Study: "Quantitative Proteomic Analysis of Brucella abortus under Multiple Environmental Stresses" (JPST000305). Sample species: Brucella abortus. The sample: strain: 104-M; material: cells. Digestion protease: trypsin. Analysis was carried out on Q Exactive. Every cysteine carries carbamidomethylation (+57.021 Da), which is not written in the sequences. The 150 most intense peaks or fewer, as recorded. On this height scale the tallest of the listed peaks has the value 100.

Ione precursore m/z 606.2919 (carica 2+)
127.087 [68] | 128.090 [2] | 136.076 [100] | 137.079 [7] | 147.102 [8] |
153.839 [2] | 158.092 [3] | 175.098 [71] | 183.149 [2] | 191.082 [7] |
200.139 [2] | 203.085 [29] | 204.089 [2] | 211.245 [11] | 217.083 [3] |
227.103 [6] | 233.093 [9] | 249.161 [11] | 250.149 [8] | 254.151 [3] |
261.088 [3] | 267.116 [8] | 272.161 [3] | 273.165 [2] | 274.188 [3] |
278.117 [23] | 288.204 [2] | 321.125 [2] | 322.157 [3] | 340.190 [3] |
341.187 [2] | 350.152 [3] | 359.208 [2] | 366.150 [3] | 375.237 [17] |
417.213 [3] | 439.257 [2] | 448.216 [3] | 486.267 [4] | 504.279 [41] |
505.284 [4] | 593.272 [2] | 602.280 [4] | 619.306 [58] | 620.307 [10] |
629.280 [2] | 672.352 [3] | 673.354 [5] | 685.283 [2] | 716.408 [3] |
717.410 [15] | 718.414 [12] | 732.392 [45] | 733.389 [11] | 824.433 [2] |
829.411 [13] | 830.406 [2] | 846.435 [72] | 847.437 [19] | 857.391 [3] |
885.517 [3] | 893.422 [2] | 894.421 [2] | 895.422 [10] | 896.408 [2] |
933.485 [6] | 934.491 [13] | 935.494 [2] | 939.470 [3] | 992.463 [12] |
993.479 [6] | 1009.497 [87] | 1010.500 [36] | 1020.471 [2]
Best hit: AMYNLDESIR [almost certain, 99%]
Mods: none; Calculated monoisotopic mass: 1210.5652 Da; Share of listed intensity explained: 61%; Cleavages seen: 7 of 9; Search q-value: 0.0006; Neutral mass: 1210.569 Da; Peptide ends: one end was not made by the enzyme
What each peak is:
y2 +IR	288.204
y3 +S	375.237
y4 +E	504.279
y5 +D	619.306
y6 +L	732.392
y7 +N	846.435
y8 +Y	1009.497
b2 +AM	203.085
b3 +Y	366.150
b5 +NL	593.272
y1-NH3	158.092
y4-H2O	486.267
y5-NH3	602.280
y7-NH3	829.411
y8-NH3	992.463
int(ES)	217.083
imm(Y)	136.076
imm(Y) isotope	137.079
b2 isotope	204.089
y4 isotope	505.284
y5 isotope	620.307
y6 isotope	733.389
y7 isotope	847.437
y8 isotope	1010.500